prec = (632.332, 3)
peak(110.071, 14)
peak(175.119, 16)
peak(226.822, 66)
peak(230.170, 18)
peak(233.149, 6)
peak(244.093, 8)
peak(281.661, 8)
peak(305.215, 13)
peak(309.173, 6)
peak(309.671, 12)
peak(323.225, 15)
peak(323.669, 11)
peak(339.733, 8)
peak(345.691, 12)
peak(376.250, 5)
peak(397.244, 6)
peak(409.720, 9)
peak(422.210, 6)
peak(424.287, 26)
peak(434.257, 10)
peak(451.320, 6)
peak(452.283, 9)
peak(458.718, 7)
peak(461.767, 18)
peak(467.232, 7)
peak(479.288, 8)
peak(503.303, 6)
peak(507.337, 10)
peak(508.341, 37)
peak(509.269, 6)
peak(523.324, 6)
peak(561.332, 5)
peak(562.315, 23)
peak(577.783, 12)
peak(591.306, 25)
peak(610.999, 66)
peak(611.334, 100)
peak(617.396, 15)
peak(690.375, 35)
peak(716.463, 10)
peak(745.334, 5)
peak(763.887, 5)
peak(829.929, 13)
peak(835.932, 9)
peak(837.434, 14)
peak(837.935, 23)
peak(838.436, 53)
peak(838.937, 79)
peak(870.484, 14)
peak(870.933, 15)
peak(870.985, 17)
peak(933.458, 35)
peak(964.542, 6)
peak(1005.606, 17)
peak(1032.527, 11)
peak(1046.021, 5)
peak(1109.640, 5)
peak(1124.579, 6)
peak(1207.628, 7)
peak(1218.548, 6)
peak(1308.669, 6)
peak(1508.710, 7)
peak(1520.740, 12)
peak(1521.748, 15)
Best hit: [+304.2071]-FATM[+15.9949]SDEDK[+304.2071]AR
Assignment confidence: high, 90%
Other contenders: none
Mods: a TMTpro tag on the N-terminus, oxidation on M4 and a TMTpro tag on K9
Share of listed intensity explained: 27%
Backbone bonds with an ion: 7 of 10
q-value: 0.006
Neutral mass: 1893.974 Da
Order not fixed by the main ion series: T3-M4, S5-D6, K9-A10
Peaks accounted for: 175.119 y1 | 305.215 tag ion | 339.733 y3²⁺ | 397.244 y4²⁺ | 424.287 a1 | 452.283 b1 | 461.767 y5²⁺ | 523.324 b2 | 610.999 precursor-CH4SO³⁺ | 611.334 precursor-CH4SO³⁺ 13C | 1124.579 y7 | 1207.628 y8-CH4SO | 1308.669 y9-CH4SO

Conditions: Proteolysis was carried out with trypsin. Measurements were performed with Orbitrap Fusion Lumos as the instrument.